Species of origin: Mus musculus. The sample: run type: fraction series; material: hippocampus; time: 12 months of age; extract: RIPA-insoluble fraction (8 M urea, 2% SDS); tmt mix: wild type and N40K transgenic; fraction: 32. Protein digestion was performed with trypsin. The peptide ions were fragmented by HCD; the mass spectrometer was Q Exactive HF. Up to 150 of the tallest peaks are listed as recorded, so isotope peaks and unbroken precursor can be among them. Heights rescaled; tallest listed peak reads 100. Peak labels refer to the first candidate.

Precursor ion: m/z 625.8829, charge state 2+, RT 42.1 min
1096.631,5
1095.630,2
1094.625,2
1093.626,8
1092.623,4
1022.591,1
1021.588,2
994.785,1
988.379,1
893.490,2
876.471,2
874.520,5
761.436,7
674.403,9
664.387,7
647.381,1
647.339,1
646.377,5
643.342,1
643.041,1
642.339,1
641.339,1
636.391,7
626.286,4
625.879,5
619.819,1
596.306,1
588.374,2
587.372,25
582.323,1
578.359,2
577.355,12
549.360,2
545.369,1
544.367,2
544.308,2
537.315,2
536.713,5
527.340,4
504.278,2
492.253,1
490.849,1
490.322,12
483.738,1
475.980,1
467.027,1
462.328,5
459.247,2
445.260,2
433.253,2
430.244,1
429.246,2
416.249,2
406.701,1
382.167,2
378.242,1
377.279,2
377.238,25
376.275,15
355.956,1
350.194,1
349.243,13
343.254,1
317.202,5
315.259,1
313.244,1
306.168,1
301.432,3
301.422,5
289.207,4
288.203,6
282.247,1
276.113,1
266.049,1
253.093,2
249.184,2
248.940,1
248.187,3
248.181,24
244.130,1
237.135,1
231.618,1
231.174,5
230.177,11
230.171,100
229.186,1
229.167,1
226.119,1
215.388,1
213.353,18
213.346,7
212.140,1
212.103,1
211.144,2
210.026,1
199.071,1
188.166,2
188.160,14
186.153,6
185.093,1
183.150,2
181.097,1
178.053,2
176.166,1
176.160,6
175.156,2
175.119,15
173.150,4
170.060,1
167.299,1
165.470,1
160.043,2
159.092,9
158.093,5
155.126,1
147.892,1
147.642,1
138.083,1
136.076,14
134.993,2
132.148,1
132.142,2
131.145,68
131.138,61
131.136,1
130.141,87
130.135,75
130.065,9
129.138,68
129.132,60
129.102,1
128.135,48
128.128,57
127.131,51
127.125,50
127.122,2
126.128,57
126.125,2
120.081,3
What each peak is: y(1) 376.275, y(3) 587.372, y(4) 674.403, y(6) 874.520, b(1) 377.238, b(2) 490.322, b(3) 577.355, b(4) 664.387, b(5) 761.436, y(6)-NH3(2+) 429.246, b(4)-H2O 646.377, a(1) 349.243, a(2) 462.328, a(3) 549.360, a(4) 636.391, parent(2+) 625.879, immonium F 120.081, whole tag 230.171, reporter 126.125, reporter 126.128, reporter 127.122, reporter 127.125, reporter 127.131, reporter 128.128, reporter 128.135, reporter 129.132, reporter 129.138, reporter 130.135, reporter 130.141, reporter 131.136, reporter 131.138, reporter 131.145, reporter iso1 132.142, reporter iso1 132.148, whole tag iso1 231.174, y(1) iso1 377.279, b(1) iso1 378.242, b(3) iso1 578.359, y(3) iso1 588.374, b(4)-H2O iso1 647.381
Interpretation: (+229.16)-FLSSPNK(+229.16) - 98%
Modified residues: a TMT 6/10/11-plex tag on the N-terminus and a TMT 6/10/11-plex tag on K7; Explained intensity: 76%; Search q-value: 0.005; Observed mass: 1249.751 Da; Order not fixed by the main ion series: none